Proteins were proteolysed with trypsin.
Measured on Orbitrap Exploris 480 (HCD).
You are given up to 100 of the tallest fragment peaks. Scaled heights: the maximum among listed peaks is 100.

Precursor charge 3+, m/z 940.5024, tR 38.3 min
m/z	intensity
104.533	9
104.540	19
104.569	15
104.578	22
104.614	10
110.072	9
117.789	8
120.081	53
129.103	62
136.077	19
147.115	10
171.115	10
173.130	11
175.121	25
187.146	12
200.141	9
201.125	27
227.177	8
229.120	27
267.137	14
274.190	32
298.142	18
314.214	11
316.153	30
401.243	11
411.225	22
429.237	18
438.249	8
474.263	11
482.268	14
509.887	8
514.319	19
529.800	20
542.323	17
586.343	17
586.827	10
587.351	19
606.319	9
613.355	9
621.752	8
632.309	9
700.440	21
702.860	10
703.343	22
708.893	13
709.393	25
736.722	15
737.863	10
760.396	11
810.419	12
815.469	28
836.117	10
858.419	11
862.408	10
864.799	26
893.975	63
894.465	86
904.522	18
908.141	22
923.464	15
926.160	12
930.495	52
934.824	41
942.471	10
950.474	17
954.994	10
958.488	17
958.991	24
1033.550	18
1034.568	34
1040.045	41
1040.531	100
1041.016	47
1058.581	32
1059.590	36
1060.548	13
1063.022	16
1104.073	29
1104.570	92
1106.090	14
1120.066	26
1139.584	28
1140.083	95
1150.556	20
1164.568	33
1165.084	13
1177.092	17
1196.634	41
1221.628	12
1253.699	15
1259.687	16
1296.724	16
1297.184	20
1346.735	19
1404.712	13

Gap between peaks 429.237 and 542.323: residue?
Observed difference: 113.086. Matching residue: leucine or isoleucine (L/I). Residue mass: 113.084.

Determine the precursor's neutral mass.
Neutral mass = 3 × (m/z − 1.00728) = 2818.485 Da.

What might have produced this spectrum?
VESLLAKYEPASDASSLKDDILAEVR (0.99)

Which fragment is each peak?
175.12  y1+
274.19  y2+
587.35  y5+
700.44  y6+
815.47  y7+
930.50  y8+
1058.58  y9+
529.80  y9++
586.34  y10++
708.89  y13++
893.98  y17++
958.49  y18++
1104.07  y20++
1139.58  y21++
229.12  b2+
316.15  b3+
429.24  b4+
542.32  b5+
613.36  b6+
904.52  b8+
298.14  b3-H2O+
411.23  b4-H2O+
201.13  a2+
401.24  a4+
934.82  parent-NH3+++
136.08  immonium Y
958.99  y18++ M+1
1059.59  y9+ M+1

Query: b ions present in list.
b2, b3, b4, b5, b6 and b8.

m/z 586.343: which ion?
The peak at m/z 586.343 belongs to y10++, i.e. the last 10 residues (LKDDILAEVR), charge 2+.